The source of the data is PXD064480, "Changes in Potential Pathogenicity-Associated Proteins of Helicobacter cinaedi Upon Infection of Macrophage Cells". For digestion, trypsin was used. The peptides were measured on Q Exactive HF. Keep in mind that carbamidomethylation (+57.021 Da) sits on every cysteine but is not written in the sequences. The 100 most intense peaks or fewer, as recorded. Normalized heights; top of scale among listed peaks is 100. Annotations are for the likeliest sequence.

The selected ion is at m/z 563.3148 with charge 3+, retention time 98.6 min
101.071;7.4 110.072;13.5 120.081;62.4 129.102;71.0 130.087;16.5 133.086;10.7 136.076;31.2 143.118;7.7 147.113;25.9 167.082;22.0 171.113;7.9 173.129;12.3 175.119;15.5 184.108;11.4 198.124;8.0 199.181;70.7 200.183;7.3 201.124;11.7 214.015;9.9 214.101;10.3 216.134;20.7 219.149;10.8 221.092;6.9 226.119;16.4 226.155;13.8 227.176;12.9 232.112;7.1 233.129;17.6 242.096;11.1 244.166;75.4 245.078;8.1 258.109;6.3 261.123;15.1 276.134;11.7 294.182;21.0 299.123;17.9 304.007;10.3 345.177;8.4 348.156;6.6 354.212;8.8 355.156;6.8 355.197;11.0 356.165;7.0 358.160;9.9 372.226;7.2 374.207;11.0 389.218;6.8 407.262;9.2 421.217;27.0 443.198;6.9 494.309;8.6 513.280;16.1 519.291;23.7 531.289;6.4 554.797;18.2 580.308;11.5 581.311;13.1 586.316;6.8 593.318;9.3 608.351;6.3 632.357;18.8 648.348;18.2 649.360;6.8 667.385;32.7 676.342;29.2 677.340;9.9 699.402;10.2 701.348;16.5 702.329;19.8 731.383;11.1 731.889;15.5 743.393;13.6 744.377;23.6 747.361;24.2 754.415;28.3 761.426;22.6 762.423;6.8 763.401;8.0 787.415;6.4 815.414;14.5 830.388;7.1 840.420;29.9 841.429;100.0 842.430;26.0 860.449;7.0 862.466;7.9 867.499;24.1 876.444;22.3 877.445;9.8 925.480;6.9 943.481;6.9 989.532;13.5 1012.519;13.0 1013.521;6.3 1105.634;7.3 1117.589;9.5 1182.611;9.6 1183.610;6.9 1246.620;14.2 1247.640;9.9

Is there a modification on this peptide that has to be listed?
No, none.

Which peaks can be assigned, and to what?
147.113 [y_1]; 244.166 [y_2]; 372.226 [y_3]; 519.291 [y_4]; 761.426 [y_6]; 876.444 [y_7]; 989.532 [y_8]; 1117.589 [y_9]; 1246.620 [y_10]; 731.383 [y_12^2]; 227.176 [b_2]; 699.402 [b_6]; 129.102 [y_1-H2O]; 130.087 [y_1-NH3]; 226.155 [y_2-H2O]; 354.212 [y_3-H2O]; 355.197 [y_3-NH3]; 199.181 [a_2]; 345.177 [internal SKE]; 358.160 [internal LDE]; 389.218 [internal IFQ]; 101.071 [imm Q]; 120.081 [imm F]; 200.183 [a_2 iso1]; 731.889 [y_12^2 iso1]; 762.423 [y_6 iso1]; 877.445 [y_7 iso1]

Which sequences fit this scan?
LLSKEQLDEIFQPK
Posterior probability: 0.99